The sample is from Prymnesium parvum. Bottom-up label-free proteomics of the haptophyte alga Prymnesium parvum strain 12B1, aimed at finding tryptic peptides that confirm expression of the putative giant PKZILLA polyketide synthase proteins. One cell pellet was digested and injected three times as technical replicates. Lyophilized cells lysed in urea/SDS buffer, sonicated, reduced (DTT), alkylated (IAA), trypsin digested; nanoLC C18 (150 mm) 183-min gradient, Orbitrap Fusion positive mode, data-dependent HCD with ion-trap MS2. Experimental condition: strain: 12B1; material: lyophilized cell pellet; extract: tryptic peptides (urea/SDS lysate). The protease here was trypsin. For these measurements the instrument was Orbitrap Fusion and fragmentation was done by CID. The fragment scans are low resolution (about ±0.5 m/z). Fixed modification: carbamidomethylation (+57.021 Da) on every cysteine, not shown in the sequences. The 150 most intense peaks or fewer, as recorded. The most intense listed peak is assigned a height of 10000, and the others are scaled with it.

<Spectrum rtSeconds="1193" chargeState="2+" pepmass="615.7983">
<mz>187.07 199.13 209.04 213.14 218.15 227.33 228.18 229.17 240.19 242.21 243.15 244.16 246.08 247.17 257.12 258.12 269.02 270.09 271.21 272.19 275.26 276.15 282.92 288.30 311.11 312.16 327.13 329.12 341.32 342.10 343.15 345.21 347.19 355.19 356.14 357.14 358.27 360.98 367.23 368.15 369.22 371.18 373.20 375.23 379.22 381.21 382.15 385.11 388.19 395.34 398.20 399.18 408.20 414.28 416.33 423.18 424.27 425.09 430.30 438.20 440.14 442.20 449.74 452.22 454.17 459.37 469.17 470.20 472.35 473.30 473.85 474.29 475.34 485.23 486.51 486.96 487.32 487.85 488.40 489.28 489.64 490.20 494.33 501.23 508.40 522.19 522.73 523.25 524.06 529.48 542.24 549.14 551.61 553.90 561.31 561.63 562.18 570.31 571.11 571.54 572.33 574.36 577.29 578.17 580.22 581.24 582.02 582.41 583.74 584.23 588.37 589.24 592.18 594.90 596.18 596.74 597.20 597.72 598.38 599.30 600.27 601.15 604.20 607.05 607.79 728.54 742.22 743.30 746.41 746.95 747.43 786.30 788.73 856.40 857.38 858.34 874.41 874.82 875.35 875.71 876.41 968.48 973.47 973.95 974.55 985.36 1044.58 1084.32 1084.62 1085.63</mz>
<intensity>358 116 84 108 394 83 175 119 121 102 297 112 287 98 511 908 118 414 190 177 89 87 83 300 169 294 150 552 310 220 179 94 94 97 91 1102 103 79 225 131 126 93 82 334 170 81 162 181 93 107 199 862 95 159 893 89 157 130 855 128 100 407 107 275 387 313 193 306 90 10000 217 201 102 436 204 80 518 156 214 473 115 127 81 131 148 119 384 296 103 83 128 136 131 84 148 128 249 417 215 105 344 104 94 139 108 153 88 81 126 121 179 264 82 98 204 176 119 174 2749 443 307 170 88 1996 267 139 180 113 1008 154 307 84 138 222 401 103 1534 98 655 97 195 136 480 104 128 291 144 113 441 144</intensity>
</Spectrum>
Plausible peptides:
  GEAVQQENEVK (confidence 0.99)
Modified residues: none
Elemental formula: C50H83N15O21
Calculated monoisotopic mass: 1229.5888 Da
Matched intensity: 25%
Bond coverage: 8 of 10
Source protein: TIR domain-containing protein (AB1Y20_003651, A0AB34J6V1)
Species: Prymnesium parvum
Observed mass: 1229.582 Da
Fragment matches:
b2	187.07
y2	246.08
b3	258.12
a4	329.12
b4	357.14
b4 isotope	358.27
y3	375.23
b5	485.23
y8^2+	487.32
y4	489.28
y9^2+	522.73
b6-NH3	596.18
prec-H2O^2+	607.05
y6	746.41
y7-NH3	857.38
y7-NH3 isotope	858.34
y7	874.41
y8	973.47
b9	985.36
b10	1084.62
b10 isotope	1085.63